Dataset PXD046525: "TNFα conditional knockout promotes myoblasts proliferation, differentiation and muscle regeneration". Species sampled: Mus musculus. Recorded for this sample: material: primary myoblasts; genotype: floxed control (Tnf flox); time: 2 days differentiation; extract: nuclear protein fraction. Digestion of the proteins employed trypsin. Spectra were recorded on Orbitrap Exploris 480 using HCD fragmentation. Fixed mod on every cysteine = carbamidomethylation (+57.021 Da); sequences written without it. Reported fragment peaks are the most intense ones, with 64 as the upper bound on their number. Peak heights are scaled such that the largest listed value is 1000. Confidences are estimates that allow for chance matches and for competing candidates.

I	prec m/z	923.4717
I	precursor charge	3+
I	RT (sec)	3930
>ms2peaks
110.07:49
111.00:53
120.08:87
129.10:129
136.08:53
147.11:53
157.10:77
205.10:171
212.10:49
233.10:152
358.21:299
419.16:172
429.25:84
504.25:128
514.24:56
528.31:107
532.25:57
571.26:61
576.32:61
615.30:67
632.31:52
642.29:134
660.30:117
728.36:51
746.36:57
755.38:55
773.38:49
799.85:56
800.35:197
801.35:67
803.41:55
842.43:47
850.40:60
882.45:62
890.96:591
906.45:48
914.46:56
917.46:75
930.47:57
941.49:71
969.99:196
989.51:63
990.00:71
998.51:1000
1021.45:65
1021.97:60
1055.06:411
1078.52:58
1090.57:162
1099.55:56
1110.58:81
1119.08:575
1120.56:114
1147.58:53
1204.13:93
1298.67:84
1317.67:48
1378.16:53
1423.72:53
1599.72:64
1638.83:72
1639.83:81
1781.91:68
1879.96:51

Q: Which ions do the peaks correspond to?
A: 120.08 is imm. F, 129.10 is y(1)-H2O, 147.11 is y(1), 205.10 is a(2), 212.10 is PN internal, 233.10 is b(2), 358.21 is y(3), 419.16 is b(4), 429.25 is y(4), 504.25 is a(5), 514.24 is b(5)-H2O, 532.25 is b(5), 571.26 is b(6)-H2O, 576.32 is y(5), 632.31 is a(7), 642.29 is b(7)-H2O, 660.30 is b(7), 755.38 is b(8)-H2O, 773.38 is b(8), 842.43 is y(16) 2+, 882.45 is y(17)-NH3 2+, 890.96 is y(17) 2+, 917.46 is precursor-H2O 3+, 930.47 is y(9), 941.49 is y(18) 2+, 969.99 is y(19) 2+, 990.00 is y(20)-NH3 2+, 998.51 is y(20) 2+, 1055.06 is y(21) 2+, 1090.57 is y(22) 2+, 1110.58 is y(23)-NH3 2+, 1119.08 is y(23) 2+, 1204.13 is y(25) 2+

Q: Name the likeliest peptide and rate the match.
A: TMEGIGAIGGTPPAFNRPAPGAEFAPNK
Match confidence: very strong